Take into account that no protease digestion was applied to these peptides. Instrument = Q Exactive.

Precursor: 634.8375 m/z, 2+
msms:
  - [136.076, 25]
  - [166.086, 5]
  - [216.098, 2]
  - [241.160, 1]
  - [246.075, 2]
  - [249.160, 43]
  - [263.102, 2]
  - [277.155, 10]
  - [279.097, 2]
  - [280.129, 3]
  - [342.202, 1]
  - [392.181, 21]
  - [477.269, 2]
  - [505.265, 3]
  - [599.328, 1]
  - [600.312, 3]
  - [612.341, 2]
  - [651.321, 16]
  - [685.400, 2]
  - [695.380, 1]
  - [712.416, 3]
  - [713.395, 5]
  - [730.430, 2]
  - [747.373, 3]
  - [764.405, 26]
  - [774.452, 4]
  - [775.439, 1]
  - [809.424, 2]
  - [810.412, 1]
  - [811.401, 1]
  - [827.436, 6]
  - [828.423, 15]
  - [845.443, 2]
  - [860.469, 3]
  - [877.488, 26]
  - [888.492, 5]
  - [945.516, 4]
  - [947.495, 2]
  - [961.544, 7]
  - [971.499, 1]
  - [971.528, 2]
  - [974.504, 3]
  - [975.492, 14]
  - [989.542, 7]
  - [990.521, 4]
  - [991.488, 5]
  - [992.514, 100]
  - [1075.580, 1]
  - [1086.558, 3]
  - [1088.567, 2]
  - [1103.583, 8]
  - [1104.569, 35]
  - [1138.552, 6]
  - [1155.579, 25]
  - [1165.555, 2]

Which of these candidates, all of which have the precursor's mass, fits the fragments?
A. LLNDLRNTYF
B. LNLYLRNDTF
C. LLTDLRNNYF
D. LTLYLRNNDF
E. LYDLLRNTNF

E
b and y ions matched: 3 for A, 3 for B, 3 for C, 3 for D and 14 for E.

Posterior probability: 99%
Annotated peaks:
992.514,y8
249.160,a2
764.405,y6
877.488,y7
1155.579,y9
136.076,immonium Y
392.181,b3
651.321,y5
975.492,y8-NH3
277.155,b2
1103.583,b9
961.544,a8
989.542,b8
1138.552,y9-NH3
888.492,b7
166.086,y1
774.452,b6
860.469,y7-NH3
1086.558,b9-NH3
505.265,b4
974.504,y8-H2O
747.373,y6-NH3
280.129,y2
263.102,y2-NH3
477.269,a4
279.097,int(YD)
216.098,int(NT)
971.528,b8-H2O
342.202,int(DLL)